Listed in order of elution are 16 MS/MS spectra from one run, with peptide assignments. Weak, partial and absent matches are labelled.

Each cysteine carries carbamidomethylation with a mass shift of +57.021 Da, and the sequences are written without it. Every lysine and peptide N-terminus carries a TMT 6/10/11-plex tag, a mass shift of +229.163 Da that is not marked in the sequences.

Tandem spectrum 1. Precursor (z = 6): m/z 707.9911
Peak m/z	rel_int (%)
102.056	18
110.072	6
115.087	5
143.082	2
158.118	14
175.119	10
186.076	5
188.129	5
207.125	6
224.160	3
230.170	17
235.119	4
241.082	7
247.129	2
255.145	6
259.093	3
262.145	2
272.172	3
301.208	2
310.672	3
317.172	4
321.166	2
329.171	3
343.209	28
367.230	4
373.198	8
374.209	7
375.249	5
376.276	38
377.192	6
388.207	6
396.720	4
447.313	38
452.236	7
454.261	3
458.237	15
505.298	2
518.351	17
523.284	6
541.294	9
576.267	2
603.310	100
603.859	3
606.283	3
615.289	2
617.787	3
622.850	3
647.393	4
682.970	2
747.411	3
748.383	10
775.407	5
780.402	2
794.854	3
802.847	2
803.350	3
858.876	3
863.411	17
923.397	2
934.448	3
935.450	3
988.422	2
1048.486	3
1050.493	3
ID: HSSPHQSEDEEEPRDGPLGEDSERYDEEEEAAK at M+1 (very likely, 90%)
Explained intensity: 37% | Protein: Glycogen [starch] synthase, muscle (Gys1, Q9Z1E4)
Ions assigned: immonium E = 102.056 | immonium H = 110.072 | y2(2+) = 224.160 | whole tag = 230.170 | b3-H2O(2+) = 262.145 | b4-H2O(2+) = 310.672 | b1 = 367.230 | y1 = 376.276 | b5(2+) = 388.207 | y2 = 447.313 | b6(2+) = 452.236 | b2 = 454.261 | y3 = 518.351 | b3-H2O = 523.284 | b3 = 541.294 | b9(2+) = 617.787 | y4 = 647.393 | b16(3+) = 682.970 | a5 = 747.411 | b5 = 775.407

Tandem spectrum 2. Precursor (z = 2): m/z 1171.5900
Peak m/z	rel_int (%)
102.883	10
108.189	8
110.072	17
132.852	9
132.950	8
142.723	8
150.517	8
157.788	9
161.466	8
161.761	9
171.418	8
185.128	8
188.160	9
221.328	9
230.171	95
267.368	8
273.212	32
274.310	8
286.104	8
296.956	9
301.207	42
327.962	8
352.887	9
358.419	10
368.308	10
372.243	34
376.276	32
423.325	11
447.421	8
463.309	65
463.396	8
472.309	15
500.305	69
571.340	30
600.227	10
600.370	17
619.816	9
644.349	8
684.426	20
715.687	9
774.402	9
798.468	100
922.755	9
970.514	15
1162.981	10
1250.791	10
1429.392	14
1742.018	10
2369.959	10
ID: AAQALEGGEEADGDPTHSK at M+1 (near certain, 99%)
Explained intensity: 66% | Protein: Sodium channel protein type 4 subunit alpha (Scn4a, Q9ER60)
Ions assigned: immonium H = 110.072 | int AL = 185.128 | whole tag = 230.171 | a1 = 273.212 | b1 = 301.207 | b2 = 372.243 | y1 = 376.276 | y2 = 463.309 | a3 = 472.309 | b3 = 500.305 | b4 = 571.340 | y3 = 600.370 | b5 = 684.426 | y5 = 798.468 | y7 = 970.514

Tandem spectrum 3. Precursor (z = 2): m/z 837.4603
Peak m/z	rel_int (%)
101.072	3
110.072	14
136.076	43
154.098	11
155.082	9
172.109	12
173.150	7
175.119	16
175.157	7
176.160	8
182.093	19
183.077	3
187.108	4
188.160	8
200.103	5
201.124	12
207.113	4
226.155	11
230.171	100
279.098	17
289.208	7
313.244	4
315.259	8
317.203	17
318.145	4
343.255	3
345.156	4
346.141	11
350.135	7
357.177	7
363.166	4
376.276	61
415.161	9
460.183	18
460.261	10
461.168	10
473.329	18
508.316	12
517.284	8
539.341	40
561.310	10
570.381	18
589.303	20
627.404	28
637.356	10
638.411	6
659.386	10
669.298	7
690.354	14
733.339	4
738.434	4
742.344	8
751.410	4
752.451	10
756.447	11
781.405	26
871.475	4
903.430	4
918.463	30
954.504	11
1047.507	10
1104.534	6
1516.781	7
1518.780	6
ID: SE[Methyl]ETLDEGPPK (very likely, 85%)
Explained intensity: 43% | Protein: Peptidyl-prolyl cis-trans isomerase FKBP3 (Fkbp3, Q62446)
Ions assigned: whole tag = 230.171 | a1 = 289.208 | b1 = 317.203 | y1 = 376.276 | b2 = 460.261 | y2 = 473.329 | a3 = 561.310 | y3 = 570.381 | b3 = 589.303 | y4 = 627.404 | b4 = 690.354 | y5-H2O = 738.434 | y5 = 756.447 | y6 = 871.475 | b6 = 918.463 | b7 = 1047.507 | b8 = 1104.534

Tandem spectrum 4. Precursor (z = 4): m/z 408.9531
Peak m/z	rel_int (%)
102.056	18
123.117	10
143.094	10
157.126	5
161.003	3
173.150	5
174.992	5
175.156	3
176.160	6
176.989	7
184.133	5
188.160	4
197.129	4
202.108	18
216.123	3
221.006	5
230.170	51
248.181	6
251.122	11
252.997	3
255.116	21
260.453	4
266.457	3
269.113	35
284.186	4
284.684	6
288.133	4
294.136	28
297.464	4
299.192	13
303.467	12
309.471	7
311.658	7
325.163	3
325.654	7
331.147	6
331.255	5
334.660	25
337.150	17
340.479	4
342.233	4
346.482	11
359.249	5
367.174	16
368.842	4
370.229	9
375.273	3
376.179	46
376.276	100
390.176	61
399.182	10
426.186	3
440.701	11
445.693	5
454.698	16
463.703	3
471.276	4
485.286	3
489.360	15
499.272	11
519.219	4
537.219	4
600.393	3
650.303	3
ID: none found

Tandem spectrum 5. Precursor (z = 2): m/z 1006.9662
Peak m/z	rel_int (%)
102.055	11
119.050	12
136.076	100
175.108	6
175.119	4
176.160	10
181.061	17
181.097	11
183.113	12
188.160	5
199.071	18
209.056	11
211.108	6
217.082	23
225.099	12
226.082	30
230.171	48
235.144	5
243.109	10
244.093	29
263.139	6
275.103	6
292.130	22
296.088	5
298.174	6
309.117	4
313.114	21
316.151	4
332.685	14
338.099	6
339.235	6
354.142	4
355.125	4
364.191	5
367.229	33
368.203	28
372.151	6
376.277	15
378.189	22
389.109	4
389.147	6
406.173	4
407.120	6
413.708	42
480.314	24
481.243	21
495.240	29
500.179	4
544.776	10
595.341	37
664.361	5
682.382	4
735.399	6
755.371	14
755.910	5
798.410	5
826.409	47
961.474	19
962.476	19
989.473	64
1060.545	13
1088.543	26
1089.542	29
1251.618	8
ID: HIDCAYVYQNESEVG (near certain, 99%)
Explained intensity: 51% | Protein: aldose reductase (Akr1b10, Q8BIV6)
Ions assigned: immonium E = 102.055 | immonium Y = 136.076 | y2 = 175.108 | whole tag = 230.171 | int SEV = 316.151 | a1 = 339.235 | int QNE-H2O = 354.142 | b1 = 367.229 | int QNE = 372.151 | int IDC = 389.147 | int YQN = 406.173 | b2 = 480.314 | b7(2+) = 544.776 | b3 = 595.341 | b4 = 755.371 | a5 = 798.410 | b5 = 826.409 | a6 = 961.474 | a6 iso1 = 962.476 | b6 = 989.473 | a7 = 1060.545 | b7 = 1088.543 | b7 iso1 = 1089.542

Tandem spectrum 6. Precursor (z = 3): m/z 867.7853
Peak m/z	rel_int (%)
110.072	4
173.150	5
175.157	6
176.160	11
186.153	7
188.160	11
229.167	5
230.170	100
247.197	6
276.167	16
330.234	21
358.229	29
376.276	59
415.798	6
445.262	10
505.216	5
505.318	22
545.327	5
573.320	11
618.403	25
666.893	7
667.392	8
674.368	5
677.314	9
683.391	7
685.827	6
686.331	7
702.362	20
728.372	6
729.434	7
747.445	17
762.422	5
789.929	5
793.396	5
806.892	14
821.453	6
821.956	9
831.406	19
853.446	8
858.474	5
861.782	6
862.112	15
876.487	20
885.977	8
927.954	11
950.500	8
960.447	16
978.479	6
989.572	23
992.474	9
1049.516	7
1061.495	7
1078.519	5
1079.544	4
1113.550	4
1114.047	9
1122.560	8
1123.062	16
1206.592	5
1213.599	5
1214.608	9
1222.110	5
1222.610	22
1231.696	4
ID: QSQEEETH[Oxidation]RLEIEELEK (likely, 75%)
Ions assigned: immonium H = 110.072 | whole tag = 230.170 | a1 = 330.234 | b1 = 358.229 | y1 = 376.276 | b2 = 445.262 | y2 = 505.318 | a3 = 545.327 | b3 = 573.320 | y3 = 618.403 | a4 = 674.368 | b9-NH3(2+) = 677.314 | b9(2+) = 685.827 | b9(2+) iso1 = 686.331 | b4 = 702.362 | y4-H2O = 729.434 | y4 = 747.445 | y10-NH3(2+) = 762.422 | b11(2+) = 806.892 | y11(2+) = 821.453 | y11(2+) iso1 = 821.956 | b5 = 831.406 | y5-H2O = 858.474 | precursor-H2O(3+) = 861.782 | precursor-NH3(3+) = 862.112 | y5 = 876.487 | y12(2+) = 885.977 | b13(2+) = 927.954 | y13(2+) = 950.500 | b6 = 960.447 | y6 = 989.572 | b14(2+) = 992.474 | b7 = 1061.495 | b16(2+) = 1113.550 | y16-NH3(2+) = 1114.047 | y16(2+) = 1122.560 | y16(2+) iso1 = 1123.062 | y8 = 1231.696

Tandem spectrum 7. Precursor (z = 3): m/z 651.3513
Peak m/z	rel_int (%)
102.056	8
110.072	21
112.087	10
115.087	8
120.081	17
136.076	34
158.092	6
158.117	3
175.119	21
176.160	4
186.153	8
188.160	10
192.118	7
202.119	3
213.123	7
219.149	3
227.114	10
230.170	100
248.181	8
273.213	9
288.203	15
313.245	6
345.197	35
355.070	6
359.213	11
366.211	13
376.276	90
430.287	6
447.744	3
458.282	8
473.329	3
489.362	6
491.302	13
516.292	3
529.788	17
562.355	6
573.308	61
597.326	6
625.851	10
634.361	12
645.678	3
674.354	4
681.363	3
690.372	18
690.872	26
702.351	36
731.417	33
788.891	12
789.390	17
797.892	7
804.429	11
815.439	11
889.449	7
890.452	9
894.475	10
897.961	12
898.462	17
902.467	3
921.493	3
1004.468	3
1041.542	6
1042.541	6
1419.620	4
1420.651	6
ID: DLDELSRYPE[Methyl]DK (very likely, 90%)
Explained intensity: 69%
Ions assigned: immonium E = 102.056 | immonium R-NH3 = 112.087 | immonium Y = 136.076 | whole tag = 230.170 | b1 = 345.197 | y4(2+) = 366.211 | y1 = 376.276 | a2 = 430.287 | y5(2+) = 447.744 | b2 = 458.282 | y2 = 491.302 | b7(2+) = 529.788 | b3 = 573.308 | y8(2+) = 625.851 | y3 = 634.361 | precursor-NH3(3+) = 645.678 | a4 = 674.354 | y9-H2O(2+) = 681.363 | y9(2+) = 690.372 | y9(2+) iso1 = 690.872 | b4 = 702.351 | y4 = 731.417 | b11(2+) = 788.891 | b11(2+) iso1 = 789.390 | y11(2+) = 804.429 | b5 = 815.439 | y5 = 894.475 | b6 = 902.467 | b7-NH3 = 1041.542 | b7-NH3 iso1 = 1042.541

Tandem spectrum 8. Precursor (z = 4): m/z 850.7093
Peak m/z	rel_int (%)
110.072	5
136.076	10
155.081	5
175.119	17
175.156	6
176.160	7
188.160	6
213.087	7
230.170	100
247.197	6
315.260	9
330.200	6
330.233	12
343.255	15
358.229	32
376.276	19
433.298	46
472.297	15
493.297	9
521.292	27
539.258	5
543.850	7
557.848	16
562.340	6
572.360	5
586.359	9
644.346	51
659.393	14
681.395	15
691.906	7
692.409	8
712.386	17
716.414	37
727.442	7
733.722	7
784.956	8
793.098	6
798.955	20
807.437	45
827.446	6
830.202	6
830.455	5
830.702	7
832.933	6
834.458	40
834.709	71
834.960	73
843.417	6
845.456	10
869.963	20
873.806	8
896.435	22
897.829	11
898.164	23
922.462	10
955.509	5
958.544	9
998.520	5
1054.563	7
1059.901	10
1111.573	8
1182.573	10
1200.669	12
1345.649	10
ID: LEGDLKGPNVDM[Oxidation]SRPDIEIEGPEGK at M+1 (very likely, 90%); alternatively LEGDLKGPNVDMSRP[Oxidation]DIEIEGPEGK at M+1 (long shot, 10%)
The peaks do not settle the modification site.
Explained intensity: 58% | Protein: AHNAK nucleoprotein (Ahnak, E9Q616)
Ions assigned (first sequence): whole tag = 230.170 | a1 = 315.260 | y4(2+) = 330.200 | b1 = 343.255 | y1 = 376.276 | y2 = 433.298 | b2 = 472.297 | b6(2+) = 557.848 | y3 = 562.340 | b7(2+) = 586.359 | b4 = 644.346 | y4 = 659.393 | b9(2+) = 691.906 | b9(2+) iso1 = 692.409 | y5 = 716.414 | b16(3+) = 733.722 | b11(2+) = 798.955 | y6-H2O = 827.446 | precursor-CH4SO(4+) = 834.458 | precursor-CH4SO(4+) iso1 = 834.709 | precursor-CH4SO(4+) iso2 = 834.960 | y6 = 845.456 | y7 = 958.544 | y9 = 1200.669

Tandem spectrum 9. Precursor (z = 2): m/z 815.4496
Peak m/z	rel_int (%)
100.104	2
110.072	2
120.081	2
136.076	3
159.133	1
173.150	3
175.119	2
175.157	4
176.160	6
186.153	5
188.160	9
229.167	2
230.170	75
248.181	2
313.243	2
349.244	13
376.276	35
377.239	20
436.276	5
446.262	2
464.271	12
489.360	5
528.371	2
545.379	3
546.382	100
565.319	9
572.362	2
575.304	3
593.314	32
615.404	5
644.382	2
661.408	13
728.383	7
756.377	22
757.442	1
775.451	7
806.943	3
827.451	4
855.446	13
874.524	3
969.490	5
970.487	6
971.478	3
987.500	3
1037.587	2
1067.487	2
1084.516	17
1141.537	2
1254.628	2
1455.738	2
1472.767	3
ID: FSEYVNN[Deamidated]GLK (near certain, 99%)
Explained intensity: 88% | Protein: Mitochondrial import inner membrane translocase subunit Tim21 (Timm21, Q8CCM6)
Ions assigned: immonium F = 120.081 | immonium Y = 136.076 | whole tag = 230.170 | a1 = 349.244 | y1 = 376.276 | b1 = 377.239 | a2 = 436.276 | b2-H2O = 446.262 | b2 = 464.271 | y2 = 489.360 | y3-H2O = 528.371 | y3 = 546.382 | a3 = 565.319 | b3-H2O = 575.304 | b3 = 593.314 | y4-NH3 = 644.382 | y4 = 661.408 | a4 = 728.383 | b4 = 756.377 | y5 = 775.451 | precursor-NH3(2+) = 806.943 | a5 = 827.451 | b5 = 855.446 | y6 = 874.524 | b6 = 969.490 | b6 iso1 = 970.487 | y7 = 1037.587 | b7-NH3 = 1067.487 | b7 = 1084.516 | b8 = 1141.537 | b9 = 1254.628

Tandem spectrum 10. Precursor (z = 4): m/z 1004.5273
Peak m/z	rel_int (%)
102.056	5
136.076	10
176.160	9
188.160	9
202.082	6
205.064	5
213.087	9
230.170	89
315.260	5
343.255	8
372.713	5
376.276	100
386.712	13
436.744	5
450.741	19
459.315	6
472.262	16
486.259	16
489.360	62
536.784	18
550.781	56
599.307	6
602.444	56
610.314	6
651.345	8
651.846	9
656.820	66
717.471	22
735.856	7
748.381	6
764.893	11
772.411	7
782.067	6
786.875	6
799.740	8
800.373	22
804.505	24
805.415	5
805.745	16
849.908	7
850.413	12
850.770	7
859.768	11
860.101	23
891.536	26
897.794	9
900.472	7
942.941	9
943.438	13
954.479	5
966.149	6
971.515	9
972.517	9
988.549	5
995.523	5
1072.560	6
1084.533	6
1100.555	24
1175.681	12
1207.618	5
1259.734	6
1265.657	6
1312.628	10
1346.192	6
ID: QREEQAEPDGTEVADKTAYLM[Oxidation]GLNSSDLLK at M+3 (near certain, 98%)
Explained intensity: 81% | Protein: Myosin-3 (Myh3, P13541)
Ions assigned: immonium E = 102.056 | immonium Y = 136.076 | int NS = 202.082 | int M[Oxidation]G = 205.064 | int PD = 213.087 | whole tag = 230.170 | y1 = 376.276 | b4(2+) = 386.712 | b5(2+) = 450.741 | int KT = 459.315 | b6(2+) = 486.259 | y2 = 489.360 | b7(2+) = 550.781 | b8(2+) = 599.307 | y3 = 602.444 | b9(2+) = 656.820 | y4 = 717.471 | b11(2+) = 735.856 | b4 = 772.411 | b12(2+) = 800.373 | y5 = 804.505 | b18(3+) = 805.415 | b18(3+) iso1 = 805.745 | b13(2+) = 849.908 | b13(2+) iso1 = 850.413 | b19(3+) = 859.768 | b19(3+) iso1 = 860.101 | y6 = 891.536 | b5 = 900.472 | b15(2+) = 942.941 | b15(2+) iso1 = 943.438 | b6-NH3 = 954.479 | b6 = 971.515 | b6 iso1 = 972.517 | y7-NH3 = 988.549 | a7 = 1072.560 | b7 = 1100.555 | y9 = 1175.681 | b18(2+) = 1207.618 | b9 = 1312.628

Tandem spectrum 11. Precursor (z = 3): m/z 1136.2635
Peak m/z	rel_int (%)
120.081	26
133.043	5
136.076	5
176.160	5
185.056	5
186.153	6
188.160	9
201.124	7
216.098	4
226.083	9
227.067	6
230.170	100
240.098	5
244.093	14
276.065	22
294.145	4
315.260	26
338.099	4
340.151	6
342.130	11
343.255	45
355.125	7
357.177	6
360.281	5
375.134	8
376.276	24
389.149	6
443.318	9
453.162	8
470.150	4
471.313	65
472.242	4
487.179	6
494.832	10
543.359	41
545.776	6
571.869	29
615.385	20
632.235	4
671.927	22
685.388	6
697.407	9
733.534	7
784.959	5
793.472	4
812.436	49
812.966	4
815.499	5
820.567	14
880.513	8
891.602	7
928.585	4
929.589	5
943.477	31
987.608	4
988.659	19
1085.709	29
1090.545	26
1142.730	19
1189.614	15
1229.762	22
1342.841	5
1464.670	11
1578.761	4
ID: IQPEDMFVCDINEQDISGPPASKK at M+1 (near certain, 98%)
Explained intensity: 85% | Protein: Methylthioribulose-1-phosphate dehydratase (Apip, Q9WVQ5)
Ions assigned: immonium F = 120.081 | immonium C(cam) = 133.043 | int IS = 201.124 | int NE-CO = 216.098 | int NE-H2O = 226.083 | whole tag = 230.170 | int NE = 244.093 | int CD = 276.065 | a1 = 315.260 | int PED = 342.130 | b1 = 343.255 | int INE = 357.177 | int VCD = 375.134 | y1 = 376.276 | int CDI = 389.149 | a2 = 443.318 | b2 = 471.313 | int NEQD = 487.179 | y5(2+) = 494.832 | y6(2+) = 543.359 | y7(2+) = 571.869 | y8(2+) = 615.385 | y9(2+) = 671.927 | b4 = 697.407 | y2 = 733.534 | y11-NH3(2+) = 784.959 | y11(2+) = 793.472 | b5 = 812.436 | y3 = 820.567 | y4 = 891.602 | b6 = 943.477 | y5 = 988.659 | y6 = 1085.709 | b7 = 1090.545 | y7 = 1142.730 | b8 = 1189.614 | y8 = 1229.762 | y9 = 1342.841 | b10 = 1464.670

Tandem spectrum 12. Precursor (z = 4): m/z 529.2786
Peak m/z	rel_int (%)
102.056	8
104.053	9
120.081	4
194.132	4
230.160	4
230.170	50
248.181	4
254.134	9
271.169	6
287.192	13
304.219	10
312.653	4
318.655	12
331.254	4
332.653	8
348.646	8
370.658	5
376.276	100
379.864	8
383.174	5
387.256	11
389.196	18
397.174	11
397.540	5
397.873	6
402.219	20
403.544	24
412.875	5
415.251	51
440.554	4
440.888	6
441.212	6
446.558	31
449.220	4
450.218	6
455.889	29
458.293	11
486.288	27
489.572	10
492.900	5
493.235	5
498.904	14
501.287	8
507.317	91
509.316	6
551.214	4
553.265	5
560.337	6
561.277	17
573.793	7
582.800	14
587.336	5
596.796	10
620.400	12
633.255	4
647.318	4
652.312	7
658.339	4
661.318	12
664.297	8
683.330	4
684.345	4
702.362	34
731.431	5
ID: GQATDIAIQAEEIMK with a calcium ion in place of two protons (+37.947 Da); the site is not settled (very likely, 90%)
Protein: ATP-dependent Clp protease proteolytic subunit, mitochondrial (Clpp, O88696)
Ions assigned: immonium E = 102.056 | immonium M = 104.053 | whole tag = 230.170 | b1 = 287.192 | y1 = 376.276 | a2 = 387.256 | b2 = 415.251 | a3 = 458.293 | b3 = 486.288 | y2 = 507.317 | b4 = 587.336 | y3 = 620.400 | b5-H2O = 684.345 | b5 = 702.362 | y4-H2O = 731.431

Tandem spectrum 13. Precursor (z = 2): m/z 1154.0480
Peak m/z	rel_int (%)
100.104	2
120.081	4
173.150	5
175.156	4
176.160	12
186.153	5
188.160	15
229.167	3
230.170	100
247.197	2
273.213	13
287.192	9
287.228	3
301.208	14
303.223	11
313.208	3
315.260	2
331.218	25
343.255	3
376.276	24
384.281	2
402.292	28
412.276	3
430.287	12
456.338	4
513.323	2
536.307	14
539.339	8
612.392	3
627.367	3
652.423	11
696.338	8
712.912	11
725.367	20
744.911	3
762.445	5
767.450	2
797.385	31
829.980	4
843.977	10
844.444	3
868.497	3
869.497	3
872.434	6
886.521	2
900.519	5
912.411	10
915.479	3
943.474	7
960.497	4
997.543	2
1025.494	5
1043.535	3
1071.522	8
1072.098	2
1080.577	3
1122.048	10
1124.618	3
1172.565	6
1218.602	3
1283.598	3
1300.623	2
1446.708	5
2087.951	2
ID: TVM[Oxidation]D[Dehydrated]DFAQFLDTCCK (toss-up, 45%); alternatively TVM[Oxidation]DD[Dehydrated]FAQFLDTCCK (toss-up, 45%)
The peaks do not settle the modification site.
Protein: Albumin (Alb, P07724)
Ions assigned (first sequence): immonium F = 120.081 | whole tag = 230.170 | a1 = 303.223 | b1 = 331.218 | y1 = 376.276 | a2 = 402.292 | b2-H2O = 412.276 | b2 = 430.287 | b3-CH4SO = 513.323 | y2 = 536.307 | y3 = 696.338 | b5-CH4SO = 725.367 | y4 = 797.385 | b6-CH4SO = 872.434 | y5 = 912.411 | b7-CH4SO = 943.474 | y6 = 1025.494 | precursor-CH4SO(2+) = 1122.048 | y7 = 1172.565 | b9-CH4SO = 1218.602 | y8-NH3 = 1283.598 | y8 = 1300.623 | b11-CH4SO = 1446.708

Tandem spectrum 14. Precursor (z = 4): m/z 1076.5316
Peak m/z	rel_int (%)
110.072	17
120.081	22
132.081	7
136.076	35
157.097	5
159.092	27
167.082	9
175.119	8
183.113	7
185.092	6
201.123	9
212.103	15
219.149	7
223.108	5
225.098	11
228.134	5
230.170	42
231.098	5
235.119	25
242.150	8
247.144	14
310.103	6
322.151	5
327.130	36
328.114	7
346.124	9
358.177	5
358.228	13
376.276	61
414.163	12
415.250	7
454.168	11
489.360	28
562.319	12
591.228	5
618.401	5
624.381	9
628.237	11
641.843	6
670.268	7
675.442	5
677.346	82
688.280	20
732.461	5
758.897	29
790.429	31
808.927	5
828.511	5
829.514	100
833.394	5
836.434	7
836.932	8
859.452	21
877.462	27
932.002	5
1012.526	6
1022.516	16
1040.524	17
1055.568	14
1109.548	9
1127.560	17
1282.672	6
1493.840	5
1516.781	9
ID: QGFDISYSPNDWDTEDLQVFVVPHSHNDPGWIK at M+2 (likely, 80%); alternatively QGFDISYSPN[Deamidated]DWDTEDLQVFVVPHSHNDPGWIK at M+1 (long shot, 5%)
Deamidation and a 13C precursor both add about 1 Da.
Ions assigned (first sequence): immonium H = 110.072 | immonium F = 120.081 | immonium Y = 136.076 | int SP-CO = 157.097 | immonium W = 159.092 | int SP-H2O = 167.082 | int IS-H2O = 183.113 | int SP = 185.092 | int IS = 201.123 | int PN = 212.103 | int VF-CO = 219.149 | int HS = 225.098 | int QV = 228.134 | whole tag = 230.170 | int TE = 231.098 | int PH = 235.119 | int LQ = 242.150 | int VF = 247.144 | int PHS = 322.151 | int PND = 327.130 | int DTE-H2O = 328.114 | int DTE = 346.124 | b1 = 358.228 | y1 = 376.276 | int SPND = 414.163 | b2 = 415.250 | int SHND = 454.168 | y2 = 489.360 | b3 = 562.319 | int PNDWD = 628.237 | y9(2+) = 641.843 | y3 = 675.442 | b4 = 677.346 | int PHSHND = 688.280 | y4 = 732.461 | y11(2+) = 758.897 | b5 = 790.429 | y5 = 829.514 | b6-H2O = 859.452 | b6 = 877.462 | a7 = 1012.526 | b7-H2O = 1022.516 | b7 = 1040.524 | b8-H2O = 1109.548 | b8 = 1127.560 | y9 = 1282.672 | y11 = 1516.781

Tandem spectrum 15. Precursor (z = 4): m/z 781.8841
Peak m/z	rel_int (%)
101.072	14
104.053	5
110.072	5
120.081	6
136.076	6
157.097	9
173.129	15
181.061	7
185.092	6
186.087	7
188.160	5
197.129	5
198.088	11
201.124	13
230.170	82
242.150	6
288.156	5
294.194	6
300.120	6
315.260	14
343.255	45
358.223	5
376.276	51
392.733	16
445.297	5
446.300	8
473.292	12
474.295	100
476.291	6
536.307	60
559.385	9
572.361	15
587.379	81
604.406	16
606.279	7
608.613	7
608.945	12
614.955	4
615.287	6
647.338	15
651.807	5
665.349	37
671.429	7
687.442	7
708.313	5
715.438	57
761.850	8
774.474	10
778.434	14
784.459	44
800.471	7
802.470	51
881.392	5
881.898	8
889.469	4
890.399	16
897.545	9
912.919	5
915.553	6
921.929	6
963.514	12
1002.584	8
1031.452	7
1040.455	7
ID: LMLQSISPSDAGEYTAMVGQLECK + a calcium ion in place of two protons (+37.947 Da) (site open) (very likely, 90%)
Protein: Titin (Ttn, A2ASS6)
Ions assigned: immonium Q = 101.072 | immonium M = 104.053 | immonium Y = 136.076 | int VG = 157.097 | int SI-CO = 173.129 | int SP = 185.092 | int GQ = 186.087 | int SI = 201.124 | whole tag = 230.170 | int LQ = 242.150 | int SIS = 288.156 | int PSD = 300.120 | a1 = 315.260 | b1 = 343.255 | y1 = 376.276 | a2 = 446.300 | b2 = 474.295 | y2 = 536.307 | a3 = 559.385 | b3 = 587.379 | y3-H2O = 647.338 | y3 = 665.349 | a4 = 687.442 | b4 = 715.438 | a5 = 774.474 | y4 = 778.434 | b5-H2O = 784.459 | b5 = 802.470 | y5-NH3 = 889.469 | b6-H2O = 897.545 | b6 = 915.553 | y6 = 963.514 | b7 = 1002.584

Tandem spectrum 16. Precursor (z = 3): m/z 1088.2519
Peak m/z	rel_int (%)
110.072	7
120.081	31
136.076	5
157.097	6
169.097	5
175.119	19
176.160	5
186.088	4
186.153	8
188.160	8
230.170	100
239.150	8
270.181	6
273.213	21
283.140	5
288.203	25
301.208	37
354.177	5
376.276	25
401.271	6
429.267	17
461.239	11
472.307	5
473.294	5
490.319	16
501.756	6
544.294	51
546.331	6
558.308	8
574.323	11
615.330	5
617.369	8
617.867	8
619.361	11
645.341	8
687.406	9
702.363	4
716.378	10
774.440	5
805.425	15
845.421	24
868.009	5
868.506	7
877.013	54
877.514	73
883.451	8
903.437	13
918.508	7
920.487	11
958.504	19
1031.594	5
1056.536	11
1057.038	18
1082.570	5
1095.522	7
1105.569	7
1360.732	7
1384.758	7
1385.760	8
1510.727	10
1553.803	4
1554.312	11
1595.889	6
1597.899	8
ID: AQDTAELFFE[Methyl]DVRLPANALLGEENK (likely, 75%); alternatively AQDTAELFFED[Methyl]VRLPANALLGEENK (long shot, 15%)
The peaks do not settle the modification site.
Protein: Long-chain specific acyl-CoA dehydrogenase, mitochondrial (Acadl, P51174)
Ions assigned (first sequence): immonium F = 120.081 | int PA = 169.097 | int AN = 186.088 | whole tag = 230.170 | a1 = 273.213 | int PAN = 283.140 | b1 = 301.208 | int PANA = 354.177 | y1 = 376.276 | a2 = 401.271 | b2 = 429.267 | int AELF = 461.239 | y2-H2O = 472.307 | y2-NH3 = 473.294 | y2 = 490.319 | b3 = 544.294 | y3 = 619.361 | b4 = 645.341 | b5 = 716.378 | y5 = 805.425 | b6 = 845.421 | y14-H2O(2+) = 868.009 | y14-NH3(2+) = 868.506 | y14(2+) = 877.013 | y14(2+) iso1 = 877.514 | b13(2+) = 883.451 | y6 = 918.508 | b7 = 958.504 | y7 = 1031.594 | precursor-NH3(3+) = 1082.570 | b8 = 1105.569 | y11 = 1384.758 | y11 iso1 = 1385.760 | b11 = 1510.727

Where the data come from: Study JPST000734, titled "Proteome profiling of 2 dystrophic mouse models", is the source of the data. Taxonomy: Mus musculus. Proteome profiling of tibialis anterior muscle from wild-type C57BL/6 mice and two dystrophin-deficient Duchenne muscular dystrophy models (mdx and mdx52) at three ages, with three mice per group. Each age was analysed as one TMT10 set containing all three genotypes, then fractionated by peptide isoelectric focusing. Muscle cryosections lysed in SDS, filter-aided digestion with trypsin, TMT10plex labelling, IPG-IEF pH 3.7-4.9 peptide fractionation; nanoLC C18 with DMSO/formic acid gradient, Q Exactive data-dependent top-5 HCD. The enzyme used for digestion was trypsin. Acquisition details: instrument Q Exactive, fragmentation HCD.